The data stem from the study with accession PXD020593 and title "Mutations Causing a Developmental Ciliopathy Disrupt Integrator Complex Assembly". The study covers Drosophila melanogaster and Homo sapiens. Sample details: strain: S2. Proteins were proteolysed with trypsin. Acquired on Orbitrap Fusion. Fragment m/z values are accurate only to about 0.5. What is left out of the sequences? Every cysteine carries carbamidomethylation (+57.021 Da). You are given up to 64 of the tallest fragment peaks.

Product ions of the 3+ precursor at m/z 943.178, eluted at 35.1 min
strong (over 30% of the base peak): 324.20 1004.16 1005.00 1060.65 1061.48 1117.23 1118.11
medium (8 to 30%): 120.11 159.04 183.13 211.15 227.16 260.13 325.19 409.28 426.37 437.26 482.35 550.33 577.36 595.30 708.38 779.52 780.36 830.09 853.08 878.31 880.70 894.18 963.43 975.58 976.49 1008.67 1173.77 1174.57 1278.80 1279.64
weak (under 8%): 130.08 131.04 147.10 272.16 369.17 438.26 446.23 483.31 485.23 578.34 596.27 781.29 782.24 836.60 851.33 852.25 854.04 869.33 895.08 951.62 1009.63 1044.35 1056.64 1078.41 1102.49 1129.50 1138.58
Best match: SALPLLLLGYQVRPIDDSSTNQWIK, 90%
Modifications: none
Molecular formula: C129H207N33O38
Matched intensity: 47%
Cleavages seen: 15 of 24
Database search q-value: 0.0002
From protein: E3 SUMO-protein ligase RanBP2 (Nup358, A0A0B4K7J2)
Location: 333-357
Precursor neutral mass: 2826.512 Da
Stretches of unproven order: S1-L3, R13-D16, S18-Q22
Matched peaks:
m/z 147.10: y1
m/z 260.13: y2
m/z 446.23: y3
m/z 963.43: y8
m/z 1078.41: y9
m/z 780.36: y13++
m/z 830.09: y14++
m/z 894.18: y15++
m/z 975.58: y16++
m/z 1004.16: y17++
m/z 1060.65: y18++
m/z 1117.23: y19++
m/z 1173.77: y20++
m/z 1278.80: y22++
m/z 853.08: y22+++
m/z 272.16: b3
m/z 369.17: b4
m/z 482.35: b5
m/z 595.30: b6
m/z 708.38: b7
m/z 878.31: b9
m/z 130.08: y1-NH3
m/z 577.36: b6-H2O
m/z 578.34: b6-H2O isotope
m/z 596.27: b6 isotope